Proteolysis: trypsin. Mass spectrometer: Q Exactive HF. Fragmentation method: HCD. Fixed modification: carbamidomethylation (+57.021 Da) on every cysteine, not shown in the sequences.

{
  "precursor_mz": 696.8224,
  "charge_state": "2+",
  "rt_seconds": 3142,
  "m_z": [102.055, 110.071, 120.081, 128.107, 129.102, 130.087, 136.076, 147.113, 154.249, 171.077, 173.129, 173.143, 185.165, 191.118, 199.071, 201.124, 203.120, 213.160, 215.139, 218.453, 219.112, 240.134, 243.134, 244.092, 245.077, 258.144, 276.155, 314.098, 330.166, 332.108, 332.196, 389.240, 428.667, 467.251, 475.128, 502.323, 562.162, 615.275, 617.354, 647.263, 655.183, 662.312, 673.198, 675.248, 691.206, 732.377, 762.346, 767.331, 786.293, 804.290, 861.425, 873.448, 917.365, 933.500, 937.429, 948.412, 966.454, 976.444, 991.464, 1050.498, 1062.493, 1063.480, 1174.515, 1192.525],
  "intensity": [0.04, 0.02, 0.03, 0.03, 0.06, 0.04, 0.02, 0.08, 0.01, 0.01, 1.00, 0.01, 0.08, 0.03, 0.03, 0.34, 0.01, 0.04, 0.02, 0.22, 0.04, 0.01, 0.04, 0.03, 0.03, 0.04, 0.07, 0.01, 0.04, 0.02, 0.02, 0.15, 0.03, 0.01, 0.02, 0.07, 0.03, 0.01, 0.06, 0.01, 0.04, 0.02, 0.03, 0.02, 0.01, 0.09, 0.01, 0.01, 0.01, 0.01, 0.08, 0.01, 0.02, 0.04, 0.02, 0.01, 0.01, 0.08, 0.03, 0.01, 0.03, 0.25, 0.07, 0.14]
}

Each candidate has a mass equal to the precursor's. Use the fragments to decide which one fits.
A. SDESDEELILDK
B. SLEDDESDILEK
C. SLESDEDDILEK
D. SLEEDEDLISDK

C, peptide SLESDEDDILEK.

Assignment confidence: 99%
Interpreted peaks: 102.055 -> imm E; 129.102 -> y1-H2O+; 130.087 -> y1-NH3+; 147.113 -> y1+; 173.129 -> a2+; 201.124 -> b2+; 215.139 -> int LE-CO; 243.134 -> int LE; 245.077 -> int DE; 258.144 -> y2-H2O+; 276.155 -> y2+; 314.098 -> int ESD-H2O; 330.166 -> b3+; 332.108 -> int ESD; 389.240 -> y3+; 475.128 -> int DEDD; 502.323 -> y4+; 617.354 -> y5+; 732.377 -> y6+; 861.425 -> y7+; 976.444 -> y8+; 1063.480 -> y9+; 1174.515 -> y10-H2O+; 1192.525 -> y10+